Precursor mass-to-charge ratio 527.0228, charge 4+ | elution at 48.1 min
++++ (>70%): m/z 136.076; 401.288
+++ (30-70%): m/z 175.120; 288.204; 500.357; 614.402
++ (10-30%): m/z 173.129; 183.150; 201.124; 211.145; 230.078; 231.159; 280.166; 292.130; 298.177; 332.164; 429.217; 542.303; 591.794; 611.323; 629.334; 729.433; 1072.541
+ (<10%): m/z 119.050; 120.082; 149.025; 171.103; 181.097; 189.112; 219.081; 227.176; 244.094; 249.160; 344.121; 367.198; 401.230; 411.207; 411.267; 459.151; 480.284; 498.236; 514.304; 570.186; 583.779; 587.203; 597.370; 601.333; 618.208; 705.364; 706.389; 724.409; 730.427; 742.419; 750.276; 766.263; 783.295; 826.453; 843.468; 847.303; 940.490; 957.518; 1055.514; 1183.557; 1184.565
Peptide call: LSPISMLYQDNNDNVILR (almost certain)
Modified residues: none
Formula: C91H149N25O30S
Theoretical neutral mass: 2104.0623 Da
Mass error: -0.1 ppm
Explained intensity: 86%
Cleavages seen: 13 of 17
Source protein: Growth/differentiation factor 3 (GDF3, Q9NR23)
Protein positions: 334-351
Species: Homo sapiens
Peak labels: Imm-Y = 136.076, a2 = 173.129, y1 = 175.120, internal-PI-CO = 183.150, b2 = 201.124, internal-PI = 211.145, internal-SM = 219.081, internal-IL = 227.176, internal-DN = 230.078, internal-QD = 244.094, b3-H2O = 280.166, y2 = 288.204, internal-YQ = 292.130, b3 = 298.177, internal-ISM = 332.164, internal-DNN = 344.121, y3 = 401.288, internal-PISM = 429.217, internal-DNND = 459.151, b5-H2O = 480.284, y4 = 500.357, internal-PISML = 542.303, y10-H2O^2 = 591.794, y5-NH3 = 597.370, b6-H2O = 611.323, y5 = 614.402, b6 = 629.334, internal-PISMLY = 705.364, b7-H2O = 724.409, y6 = 729.433, b7 = 742.419, y7 = 843.468, y8-NH3 = 940.490, y8 = 957.518, y9-NH3 = 1055.514, y9 = 1072.541

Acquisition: The sample comes from Homo sapiens. Digestion protease: trypsin. The method of fragmentation was HCD.